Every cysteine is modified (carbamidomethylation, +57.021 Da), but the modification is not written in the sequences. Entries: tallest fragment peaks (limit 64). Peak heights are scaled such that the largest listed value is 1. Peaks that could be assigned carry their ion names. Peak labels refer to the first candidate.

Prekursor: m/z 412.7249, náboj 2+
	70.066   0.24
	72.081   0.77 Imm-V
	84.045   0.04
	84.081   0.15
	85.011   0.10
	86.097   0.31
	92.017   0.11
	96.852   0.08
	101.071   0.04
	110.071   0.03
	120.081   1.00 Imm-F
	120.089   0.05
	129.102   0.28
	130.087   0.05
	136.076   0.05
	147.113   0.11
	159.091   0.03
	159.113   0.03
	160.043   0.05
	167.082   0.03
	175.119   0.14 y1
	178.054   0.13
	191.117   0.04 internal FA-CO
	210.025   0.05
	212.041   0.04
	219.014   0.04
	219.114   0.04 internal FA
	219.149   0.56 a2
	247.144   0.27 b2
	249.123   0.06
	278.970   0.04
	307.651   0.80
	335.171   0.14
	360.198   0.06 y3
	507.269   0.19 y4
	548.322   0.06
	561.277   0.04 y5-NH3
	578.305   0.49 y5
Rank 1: VFAFANR (0.90)
Mods: none | Molecular formula: C39H57N11O9 | Calculated monoisotopic mass: 823.4341 Da | Mass error: +1.4 ppm | Bonds covered: 4 of 6 | Protein match: Endoglucanase 8 (CEL1, Q9CAC1) | Protein positions: 206-212 | Species: Arabidopsis thaliana | Order taken from the database: V1-F2, A5-N6

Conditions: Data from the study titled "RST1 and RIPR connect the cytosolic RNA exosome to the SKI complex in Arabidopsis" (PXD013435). The sample was sourced from Arabidopsis thaliana. Conditions of this sample: strain: Col-0; material: flower buds. The digesting enzyme was trypsin. Data were collected on Q Exactive.